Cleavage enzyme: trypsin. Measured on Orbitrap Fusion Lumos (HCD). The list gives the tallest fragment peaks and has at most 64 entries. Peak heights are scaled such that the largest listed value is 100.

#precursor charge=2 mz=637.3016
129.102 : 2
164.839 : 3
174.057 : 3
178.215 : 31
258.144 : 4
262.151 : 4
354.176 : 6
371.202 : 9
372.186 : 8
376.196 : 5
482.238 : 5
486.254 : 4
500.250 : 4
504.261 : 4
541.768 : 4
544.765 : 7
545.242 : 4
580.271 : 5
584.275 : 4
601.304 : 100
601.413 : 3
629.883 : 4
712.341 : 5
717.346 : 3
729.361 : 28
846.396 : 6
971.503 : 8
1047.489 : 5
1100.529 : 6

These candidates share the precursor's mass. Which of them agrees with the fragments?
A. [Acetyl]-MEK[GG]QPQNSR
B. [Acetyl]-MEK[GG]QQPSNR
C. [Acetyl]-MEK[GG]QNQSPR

Candidate A, [Acetyl]-MEK[GG]QPQNSR. Matched b and y ions by option: 10 for A, 8 for B and 7 for C.

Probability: 0.99
Annotated peaks: 174.06: b1+ | 262.15: y2+ | 354.18: internal-QPQ | 371.20: internal-K[GG]Q | 372.19: internal-EK[GG] | 376.20: y3+ | 486.25: y7++ | 504.26: y4+ | 541.77: y8-H2O++ | 545.24: b3+ | 584.28: y5-NH3+ | 601.30: y5+ | 712.34: y6-NH3+ | 729.36: y6+ | 971.50: y7+ | 1100.53: y8+